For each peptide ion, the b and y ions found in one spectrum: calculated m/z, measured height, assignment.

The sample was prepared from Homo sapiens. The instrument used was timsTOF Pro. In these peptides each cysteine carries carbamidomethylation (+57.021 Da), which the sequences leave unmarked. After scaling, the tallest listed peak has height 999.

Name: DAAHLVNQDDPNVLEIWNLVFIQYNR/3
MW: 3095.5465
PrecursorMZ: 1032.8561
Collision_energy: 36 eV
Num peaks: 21
289.16 711 y2
452.23 460 y3
580.28 748 y4
607.32 619 b6
676.86 656 y10^2
693.37 515 y5
695.32 717 b13^2
721.36 325 b7
816.39 999 b15^2
840.44 625 y6
872.93 582 b16^2
939.50 576 y7
1022.99 55 b18^2
1052.59 337 y8
1079.48 172 b10
1079.53 545 b19^2
1129.07 337 b20^2
1188.60 454 y19^2
1202.60 441 b21^2
1245.62 643 y20^2
1259.14 178 b22^2

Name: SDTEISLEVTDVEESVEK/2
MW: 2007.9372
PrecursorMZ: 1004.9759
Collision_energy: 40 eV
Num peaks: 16
433.16 492 b4
546.24 999 b5
591.30 225 y5
633.27 361 b6
720.34 784 y6
746.36 502 b7
875.40 188 b8
934.44 534 y8
974.47 559 b9
1035.48 596 y9
1075.52 408 b10
1134.55 94 y10
1263.60 403 y11
1376.68 319 y12
1463.71 68 y13
1634.73 235 b15

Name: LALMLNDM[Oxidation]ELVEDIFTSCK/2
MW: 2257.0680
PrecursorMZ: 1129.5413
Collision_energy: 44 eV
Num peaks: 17
298.21 256 b3
394.18 999 y3
429.25 396 b4
495.22 363 y4
542.34 413 b5
642.29 454 y5
656.38 190 b6
755.38 933 y6
771.41 595 b7
870.40 462 y7
918.44 644 b8
999.45 380 y8
1047.48 462 b9
1098.51 883 y9
1211.60 421 y10
1259.64 190 b11
1388.68 371 b12

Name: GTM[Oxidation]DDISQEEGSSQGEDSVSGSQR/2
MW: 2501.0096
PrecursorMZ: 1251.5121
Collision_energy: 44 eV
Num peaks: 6
447.23 662 y4
536.17 565 b5
633.33 890 y6
835.39 554 y8
1021.45 999 y10
1236.55 673 y12

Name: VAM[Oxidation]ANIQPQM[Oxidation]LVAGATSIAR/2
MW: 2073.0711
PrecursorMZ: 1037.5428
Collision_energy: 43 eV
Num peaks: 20
246.16 384 y2
318.15 538 b3
359.24 413 y3
389.19 375 b4
446.27 706 y4
503.23 999 b5
547.32 101 y5
616.31 346 b6
618.36 523 y6
675.38 581 y7
744.37 687 b7
746.42 298 y8
841.42 370 b8
845.48 485 y9
958.57 346 y10
1105.60 230 y11
1328.67 120 b12
1330.71 279 y13
1458.77 327 y14
1527.77 101 b15

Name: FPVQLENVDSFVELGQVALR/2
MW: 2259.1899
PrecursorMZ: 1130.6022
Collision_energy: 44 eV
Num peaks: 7
359.24 884 y3
458.31 483 y4
472.26 999 b4
585.34 336 b5
714.38 679 b6
927.49 524 b8
1131.65 450 y10

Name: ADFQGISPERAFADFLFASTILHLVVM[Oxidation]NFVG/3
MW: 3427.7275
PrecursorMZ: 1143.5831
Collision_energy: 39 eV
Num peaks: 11
583.25 999 y5
660.32 381 b12^2
682.32 192 y6
695.84 271 b13^2
826.89 319 b15^2
883.43 251 b16^2
962.52 196 y17^2
1036.00 566 b19^2
1086.52 89 b20^2
1199.61 340 b22^2
1423.75 179 b26^2

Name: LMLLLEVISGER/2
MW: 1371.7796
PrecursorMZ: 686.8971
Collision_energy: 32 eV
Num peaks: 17
245.13 748 b2
358.22 496 b3
361.18 313 y3
448.22 561 y4
471.30 344 b4
561.30 999 y5
584.38 540 b5
660.37 292 y6
713.43 394 b6
789.41 741 y7
812.49 285 b7
902.49 282 y8
925.58 233 b8
1012.61 258 b9
1015.58 673 y9
1128.66 316 y10
1259.70 189 y11

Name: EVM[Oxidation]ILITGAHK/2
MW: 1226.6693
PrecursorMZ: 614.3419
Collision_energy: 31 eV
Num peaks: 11
284.17 999 y2
376.15 385 b3
412.23 374 y4
489.24 422 b4
513.28 780 y5
602.32 294 b5
626.36 609 y6
739.45 956 y7
852.53 240 y8
873.48 102 b8
999.57 385 y9

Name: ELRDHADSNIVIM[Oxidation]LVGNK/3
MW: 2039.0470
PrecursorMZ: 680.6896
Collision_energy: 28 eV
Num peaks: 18
318.18 999 y3
417.25 818 y4
445.26 824 y8^2
514.26 513 b4
519.73 487 b9^2
530.33 642 y5
576.28 675 b10^2
625.81 532 b11^2
677.37 415 y6
682.35 714 b12^2
755.87 532 b13^2
790.45 305 y7
812.41 655 b14^2
861.95 441 b15^2
889.52 545 y8
924.42 435 b8
947.48 623 b17^2
1203.68 221 y11